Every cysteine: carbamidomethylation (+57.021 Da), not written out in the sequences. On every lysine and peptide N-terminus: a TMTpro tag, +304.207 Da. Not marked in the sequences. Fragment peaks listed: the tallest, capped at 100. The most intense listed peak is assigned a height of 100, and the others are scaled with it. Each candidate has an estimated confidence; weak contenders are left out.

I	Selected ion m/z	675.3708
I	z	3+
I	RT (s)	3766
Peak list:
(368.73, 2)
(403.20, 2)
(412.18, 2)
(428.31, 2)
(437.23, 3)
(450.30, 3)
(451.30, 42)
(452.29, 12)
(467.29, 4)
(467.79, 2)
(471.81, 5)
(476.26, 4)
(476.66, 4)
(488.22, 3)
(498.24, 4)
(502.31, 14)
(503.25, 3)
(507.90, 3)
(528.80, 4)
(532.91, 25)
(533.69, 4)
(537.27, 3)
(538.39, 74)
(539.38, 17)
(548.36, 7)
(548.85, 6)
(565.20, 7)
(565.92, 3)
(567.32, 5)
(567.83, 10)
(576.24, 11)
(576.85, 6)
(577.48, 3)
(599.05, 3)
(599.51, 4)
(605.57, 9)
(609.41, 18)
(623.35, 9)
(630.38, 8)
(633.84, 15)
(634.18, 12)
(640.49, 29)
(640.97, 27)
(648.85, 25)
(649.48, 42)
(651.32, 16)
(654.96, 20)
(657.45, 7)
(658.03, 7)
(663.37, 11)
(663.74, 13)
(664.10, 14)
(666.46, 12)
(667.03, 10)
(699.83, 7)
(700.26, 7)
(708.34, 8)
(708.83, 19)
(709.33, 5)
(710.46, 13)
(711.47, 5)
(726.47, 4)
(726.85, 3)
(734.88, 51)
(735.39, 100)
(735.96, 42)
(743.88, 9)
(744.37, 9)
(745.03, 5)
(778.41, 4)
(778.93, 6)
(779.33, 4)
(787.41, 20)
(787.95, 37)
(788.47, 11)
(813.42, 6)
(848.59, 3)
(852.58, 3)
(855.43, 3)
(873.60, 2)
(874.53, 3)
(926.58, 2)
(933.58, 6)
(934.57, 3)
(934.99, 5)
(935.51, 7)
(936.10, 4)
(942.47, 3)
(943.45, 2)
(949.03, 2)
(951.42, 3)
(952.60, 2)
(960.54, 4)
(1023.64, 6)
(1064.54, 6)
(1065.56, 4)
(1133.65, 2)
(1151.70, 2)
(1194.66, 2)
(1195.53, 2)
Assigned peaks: 451.30 y1 +K; 538.39 y2 +S; 609.41 y3 +A; 710.46 y4 +T; 873.60 y5 +Y; 960.54 y6 +S; 951.42 b7; 1064.54 b8 +I; 532.91 b8^2+; 1151.70 b9 +S; 576.24 b9^2+; 708.83 b11^2+ +YT; 744.37 b12^2+ +A; 787.41 b13^2+ +S; 648.85 b10-18^2+; 734.88 b12-18^2+; 452.29 y1 isotope; 539.38 y2 isotope; 711.47 y4 isotope; 952.60 b7 isotope; 1065.56 b8 isotope
First choice: MGAATSQISYTASK
Confidence: 99%
Mods: only the fixed ones
Chemical formula: C75[13C]14H148N18[15N]4O28S
Precursor error: +0.0 ppm
Cleavages seen: 7 of 13
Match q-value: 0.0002
Observed mass: 2023.091 Da
Stretches of unproven order: M1-Q7

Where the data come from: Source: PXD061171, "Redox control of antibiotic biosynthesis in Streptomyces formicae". The sample originates from Streptomyces formicae. The sample: material: whole-cell biomass; medium: SFM agar; time: 5 days growth. Proteolysis was carried out with trypsin. Fragmentation by CID; spectra measured on Orbitrap Eclipse. Fragment masses are of low resolution, good to about 0.5 m/z.